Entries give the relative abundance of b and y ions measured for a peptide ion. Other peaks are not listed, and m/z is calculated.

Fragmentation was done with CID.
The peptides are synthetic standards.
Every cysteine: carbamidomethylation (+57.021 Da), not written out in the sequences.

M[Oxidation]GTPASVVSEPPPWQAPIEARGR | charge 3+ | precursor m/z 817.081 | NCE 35
(306.112 50) [b3] (399.733 20) [y7^2] (435.251 10) [y8^2] (459.279 20) [y4] (474.202 20) [b5]
(499.281 20) [y9^2] (561.234 20) [b6] (640.847 20) [y11^2] (660.302 40) [b7] (689.373 60) [y12^2]
(701.405 10) [y6] (737.899 559) [y13^2] (759.371 50) [b8] (798.458 280) [y7] (802.421 50) [y14^2]
(846.403 180) [b9] (869.495 20) [y8] (895.471 230) [y16^2] (945.005 130) [y17^2] (975.445 60) [b10]
(988.521 210) [y18^2] (1024.040 30) [y19^2] (1072.498 999) [b11] (1123.090 10) [y21^2] (1151.601 20) [y22^2]

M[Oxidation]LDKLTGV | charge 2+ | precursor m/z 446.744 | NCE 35
(175.108 441) [y2] (261.127 235) [b2] (276.155 294) [y3] (359.694 59) [b6^2] (376.154 88) [b3]
(388.205 264) [b7^2] (389.239 59) [y4] (504.249 88) [b4] (517.334 147) [y5] (617.333 382) [b5]
(632.361 999) [y6] (718.380 911) [b6] (745.445 88) [y7] (775.402 411) [b7]

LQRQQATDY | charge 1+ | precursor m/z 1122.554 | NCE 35
(398.251 20) [b3] (526.310 20) [b4] (654.368 20) [b5] (725.405 10) [b6] (826.453 20) [b7]
(881.411 20) [y7] (941.480 999) [b8]

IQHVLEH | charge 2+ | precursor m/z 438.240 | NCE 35
(156.077 190) [y1] (242.150 280) [b2] (249.140 20) [y4^2] (285.119 40) [y2] (317.669 340) [y5^2]
(379.209 170) [b3] (381.698 100) [y6^2] (398.203 150) [y3] (478.277 70) [b4] (497.272 180) [y4]
(591.361 50) [b5] (634.331 999) [y5] (720.404 160) [b6] (762.389 30) [y6]

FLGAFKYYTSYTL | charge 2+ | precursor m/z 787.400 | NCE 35
(233.150 130) [y2] (261.160 70) [b2] (318.181 100) [b3] (389.218 90) [b4] (396.213 60) [y3]
(414.226 20) [b7^2] (483.245 40) [y4] (495.758 190) [b8^2] (519.761 20) [y8^2] (536.287 160) [b5]
(546.282 20) [b9^2] (584.293 150) [y5] (589.798 90) [b10^2] (593.295 60) [y9^2] (628.814 120) [y10^2]
(657.324 270) [y11^2] (664.382 240) [b6] (671.329 430) [b11^2] (713.866 539) [y12^2] (721.853 999) [b12^2]
(747.356 270) [y6] (827.445 160) [b7] (910.419 90) [y7] (990.508 340) [b8] (1038.514 380) [y8]
(1091.556 240) [b9] (1178.588 240) [b10] (1185.583 370) [y9] (1256.620 50) [y10] (1313.641 420) [y11]
(1341.651 629) [b11] (1442.699 10) [b12]

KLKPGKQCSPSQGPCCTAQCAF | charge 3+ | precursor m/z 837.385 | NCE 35
(370.281 73) [b3] (397.154 109) [y3] (470.773 36) [b8^2] (514.289 18) [b9^2] (525.213 18) [y4]
(596.250 55) [y5] (606.332 73) [b11^2] (652.450 36) [b6] (670.361 309) [b12^2] (698.872 200) [b13^2]
(747.398 36) [b14^2] (780.509 55) [b7] (857.328 36) [y7] (907.429 145) [b16^2] (940.540 55) [b8]
(957.953 127) [b17^2] (993.471 563) [b18^2] (1017.359 18) [y8] (1027.572 36) [b9] (1057.501 999) [b19^2]
(1070.937 200) [y19^2] (1114.411 73) [y9] (1134.984 73) [y20^2] (1137.516 236) [b20^2] (1171.433 109) [y10]
(1173.035 327) [b21^2] (1191.526 73) [y21^2] (1483.576 36) [y13]

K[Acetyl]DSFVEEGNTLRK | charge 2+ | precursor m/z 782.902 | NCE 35
(286.140 110) [b2] (303.214 30) [y2] (344.709 20) [y6^2] (373.172 100) [b3] (374.679 50) [b6^2]
(416.298 40) [y3] (473.751 70) [y8^2] (517.346 80) [y4] (520.240 40) [b4] (523.285 40) [y9^2]
(596.820 40) [y10^2] (619.309 80) [b5] (631.389 150) [y5] (640.336 999) [y11^2] (688.410 430) [y6]
(697.849 60) [y12^2] (709.849 60) [b12^2] (748.351 100) [b6] (817.453 360) [y7] (877.394 60) [b7]
(946.495 609) [y8] (1045.564 340) [y9] (1048.458 120) [b9] (1149.506 10) [b10] (1192.632 100) [y10]
(1262.590 40) [b11] (1279.664 170) [y11] (1394.691 30) [y12] (1418.691 70) [b12]

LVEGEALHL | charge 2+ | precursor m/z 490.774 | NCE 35
(213.160 931) [b2] (269.161 159) [y2] (342.202 204) [b3] (382.245 114) [y3] (384.698 68) [y7^2]
(399.224 45) [b4] (425.227 159) [b8^2] (434.232 136) [y8^2] (453.282 227) [y4] (528.266 68) [b5]
(582.325 91) [y5] (599.304 45) [b6] (639.346 795) [y6] (712.388 68) [b7] (768.389 999) [y7]
(849.446 45) [b8] (867.457 91) [y8]

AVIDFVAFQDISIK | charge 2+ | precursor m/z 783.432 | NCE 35
(260.197 30) [y2] (284.197 20) [b3] (347.229 440) [y3] (399.224 40) [b4] (460.313 100) [y4]
(461.256 10) [y8^2] (546.292 200) [b5] (575.340 290) [y5] (645.361 430) [b6] (698.380 220) [y12^2]
(703.398 370) [y6] (716.398 390) [b7] (747.914 10) [y13^2] (850.467 709) [y7] (863.466 260) [b8]
(921.504 999) [y8] (991.525 170) [b9] (1020.572 390) [y9] (1106.552 110) [b10] (1167.641 110) [y10]
(1219.636 549) [b11] (1282.668 130) [y11] (1306.668 90) [b12] (1395.752 40) [y12] (1419.752 60) [b13]

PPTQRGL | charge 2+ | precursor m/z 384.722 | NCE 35
(195.113 30) [b2] (287.669 50) [y5^2] (290.664 50) [b5^2] (296.160 10) [b3] (319.174 40) [b6^2]
(336.195 999) [y6^2] (345.224 30) [y3] (473.283 60) [y4] (574.331 180) [y5] (671.383 569) [y6]

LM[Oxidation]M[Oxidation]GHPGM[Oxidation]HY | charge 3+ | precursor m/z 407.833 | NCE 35
(182.081 120) [y1] (261.127 100) [b2] (301.625 270) [b5^2] (310.628 999) [y5^2] (319.140 20) [y2]
(350.151 20) [b6^2] (378.662 20) [b7^2] (379.158 30) [y6^2] (465.184 40) [b4] (466.175 50) [y3]
(481.186 979) [y8^2] (520.709 400) [b9^2] (523.197 280) [y4] (554.704 649) [y9^2] (602.242 280) [b5]
(620.250 230) [y5]